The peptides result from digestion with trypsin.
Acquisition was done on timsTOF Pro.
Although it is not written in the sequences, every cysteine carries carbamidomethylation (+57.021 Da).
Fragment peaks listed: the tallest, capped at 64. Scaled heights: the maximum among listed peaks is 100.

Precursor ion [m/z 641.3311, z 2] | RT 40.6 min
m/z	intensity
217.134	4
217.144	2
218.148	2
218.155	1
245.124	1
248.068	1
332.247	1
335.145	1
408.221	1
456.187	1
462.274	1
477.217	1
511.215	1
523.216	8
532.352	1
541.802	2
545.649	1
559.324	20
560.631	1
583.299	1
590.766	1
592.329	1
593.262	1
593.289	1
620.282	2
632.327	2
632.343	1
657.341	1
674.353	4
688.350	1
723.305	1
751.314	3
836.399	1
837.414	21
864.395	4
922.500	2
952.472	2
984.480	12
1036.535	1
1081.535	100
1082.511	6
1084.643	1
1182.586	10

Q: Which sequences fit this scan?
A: VTPFYDPMIAK (confident)

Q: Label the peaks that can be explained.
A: 218.148 y2, 462.274 y4, 559.324 y5, 674.353 y6, 837.414 y7, 984.480 y8, 1081.535 y9, 1182.586 y10, 632.327 parent-18^2+, 523.216 int PFYD, 751.314 int PFYDPM

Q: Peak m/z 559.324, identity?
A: You are looking at y5 at m/z 559.324, which corresponds to the last 5 residues (PMIAK), charge 1+.

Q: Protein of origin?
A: Methylcrotonyl-CoA carboxylase biotin-containing subunit (CCNA_02250, A0A0H3C9X8), residues 382 to 392.